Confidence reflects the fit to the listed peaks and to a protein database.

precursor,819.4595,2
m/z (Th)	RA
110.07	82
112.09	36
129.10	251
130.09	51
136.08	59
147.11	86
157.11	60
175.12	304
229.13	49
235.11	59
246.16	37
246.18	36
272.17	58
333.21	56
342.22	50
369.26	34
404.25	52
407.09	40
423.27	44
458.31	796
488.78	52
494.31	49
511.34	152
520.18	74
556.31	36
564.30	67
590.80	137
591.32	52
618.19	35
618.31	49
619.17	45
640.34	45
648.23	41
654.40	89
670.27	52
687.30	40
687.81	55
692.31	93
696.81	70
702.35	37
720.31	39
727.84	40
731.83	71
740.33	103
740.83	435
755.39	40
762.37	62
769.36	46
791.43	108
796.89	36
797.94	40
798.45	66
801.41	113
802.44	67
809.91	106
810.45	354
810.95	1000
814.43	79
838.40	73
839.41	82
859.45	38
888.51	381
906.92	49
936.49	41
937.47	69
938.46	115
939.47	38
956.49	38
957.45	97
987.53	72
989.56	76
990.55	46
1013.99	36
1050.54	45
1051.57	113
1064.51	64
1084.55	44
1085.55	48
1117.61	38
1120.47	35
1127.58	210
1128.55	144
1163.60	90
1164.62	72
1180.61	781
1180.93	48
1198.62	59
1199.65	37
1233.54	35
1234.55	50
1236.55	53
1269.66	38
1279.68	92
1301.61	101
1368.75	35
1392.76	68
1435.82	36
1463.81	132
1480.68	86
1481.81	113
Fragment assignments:
ion	m/z
y(1)	175.12
y(2)	246.16
y(4)	458.31
y(8)	802.44
y(9)	859.45
y(13)	1127.58
y(13)^2+	564.30
y(14)	1198.62
y(15)	1269.66
y(17)	1481.81
b(3)	369.26
b(5)	511.34
b(14)	1180.61
b(14)^2+	590.80
b(15)	1279.68
b(15)^2+	640.34
b(16)	1392.76
b(17)	1463.81
y(1)-H2O	157.11
y(2)-NH3	229.13
y(3)-NH3	342.22
y(5)-NH3	556.31
y(11)-NH3	956.49
b(4)-NH3	423.27
b(5)-NH3	494.31
b(12)-H2O^2+	488.78
b(14)-NH3	1163.60
precursor-H2O^2+	810.45
precursor-NH3^2+	810.95
imm. R-NH3	112.09
Best hit: RLVAAPGGGGSAADVLAR
Match confidence: 0.99
Next best: n/a
Modified residues: none
Precursor mass error: +2.2 ppm
Backbone bonds with an ion: 10 of 17
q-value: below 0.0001
Residues the ladder does not order: L2-V3, P6-G9, S11-D14

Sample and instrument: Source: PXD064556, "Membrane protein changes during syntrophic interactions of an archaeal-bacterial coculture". Species in the dataset: Nitratidesulfovibrio vulgaris str. Hildenborough and Methanococcus maripaludis S2. Sample details: material: whole cells; medium: CCMA medium, anaerobic, 37 °C; time: stationary phase. Proteins were proteolysed with trypsin. The spectra come from Orbitrap Exploris 480, and fragmentation was by HCD.